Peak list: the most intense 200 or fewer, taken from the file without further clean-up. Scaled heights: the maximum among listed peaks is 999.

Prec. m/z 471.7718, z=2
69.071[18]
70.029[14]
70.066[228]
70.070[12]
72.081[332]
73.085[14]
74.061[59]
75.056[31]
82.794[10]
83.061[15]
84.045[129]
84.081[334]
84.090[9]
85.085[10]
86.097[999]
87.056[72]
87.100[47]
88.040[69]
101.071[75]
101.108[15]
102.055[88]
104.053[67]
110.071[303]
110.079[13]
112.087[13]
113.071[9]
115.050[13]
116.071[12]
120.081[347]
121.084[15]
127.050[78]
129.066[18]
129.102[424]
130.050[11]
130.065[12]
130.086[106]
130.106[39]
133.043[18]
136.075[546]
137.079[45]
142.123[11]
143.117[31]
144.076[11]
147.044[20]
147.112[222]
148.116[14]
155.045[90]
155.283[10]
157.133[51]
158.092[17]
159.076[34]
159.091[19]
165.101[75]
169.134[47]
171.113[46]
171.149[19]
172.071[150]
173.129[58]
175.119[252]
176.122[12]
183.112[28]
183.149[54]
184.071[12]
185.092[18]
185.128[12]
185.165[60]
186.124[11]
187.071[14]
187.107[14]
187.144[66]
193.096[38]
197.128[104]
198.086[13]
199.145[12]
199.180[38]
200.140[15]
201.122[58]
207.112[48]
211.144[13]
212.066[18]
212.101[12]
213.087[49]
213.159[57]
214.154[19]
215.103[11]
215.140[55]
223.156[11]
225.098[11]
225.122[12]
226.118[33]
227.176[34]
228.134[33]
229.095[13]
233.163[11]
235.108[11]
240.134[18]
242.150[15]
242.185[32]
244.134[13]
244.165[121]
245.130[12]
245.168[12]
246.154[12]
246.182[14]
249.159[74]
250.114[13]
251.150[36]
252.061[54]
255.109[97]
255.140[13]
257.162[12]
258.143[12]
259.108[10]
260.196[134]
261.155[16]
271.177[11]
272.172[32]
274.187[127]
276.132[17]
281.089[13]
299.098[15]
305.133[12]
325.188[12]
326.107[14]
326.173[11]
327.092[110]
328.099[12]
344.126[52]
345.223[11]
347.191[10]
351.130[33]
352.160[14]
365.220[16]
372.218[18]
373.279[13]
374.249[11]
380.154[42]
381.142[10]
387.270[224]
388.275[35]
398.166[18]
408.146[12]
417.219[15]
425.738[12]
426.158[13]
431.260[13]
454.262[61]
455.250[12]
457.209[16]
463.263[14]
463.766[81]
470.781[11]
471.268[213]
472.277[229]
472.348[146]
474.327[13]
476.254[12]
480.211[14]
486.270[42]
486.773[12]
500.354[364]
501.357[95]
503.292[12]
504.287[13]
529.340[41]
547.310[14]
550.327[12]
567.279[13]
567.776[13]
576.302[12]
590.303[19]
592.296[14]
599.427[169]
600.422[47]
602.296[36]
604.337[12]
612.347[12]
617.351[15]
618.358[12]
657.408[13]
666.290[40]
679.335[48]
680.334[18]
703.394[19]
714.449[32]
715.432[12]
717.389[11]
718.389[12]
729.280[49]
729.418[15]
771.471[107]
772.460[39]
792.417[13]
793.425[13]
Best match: GNGDVLIVR
Posterior probability: 0.99
Elemental formula: C40H71N13O13
Precursor error: -0.4 ppm
Intensity explained: 32%
Bond coverage: 7 of 8
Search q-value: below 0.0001
From protein: Nuclear pore complex protein Nup88 (A0A7M7LJU5)
Protein's organism: Nasonia vitripennis
Precursor neutral mass: 941.529 Da
Residues the ladder does not order: G1-N2
Identified fragments: 86.10 = Imm-L/I, 500.35 = y4, 72.08 = Imm-V, 175.12 = y1, 387.27 = y3, 599.43 = y5, 172.07 = b2, 274.19 = y2, 327.09 = b4-NH3, 771.47 = y7, 501.36 = y4 isotope, 155.05 = b2-NH3, 87.06 = Imm-N, 88.04 = Imm-D, 87.10 = Imm-L/I isotope, 388.28 = y3 isotope, 714.45 = y6, 212.07 = b3-NH3, 158.09 = y1-NH3, 73.09 = Imm-V isotope, 326.11 = b4-H2O, 229.10 = b3, 112.09 = Imm-R-NH3, 426.16 = b5-NH3, 257.16 = y2-NH3, 328.10 = b4-NH3 isotope, 176.12 = y1 isotope, 144.08 = a2

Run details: Source organism: Nasonia vitripennis. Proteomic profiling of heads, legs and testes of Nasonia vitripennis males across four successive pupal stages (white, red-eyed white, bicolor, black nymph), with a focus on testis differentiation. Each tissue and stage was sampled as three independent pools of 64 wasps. The digest was prepared with trypsin. Acquisition instrument: Q Exactive HF.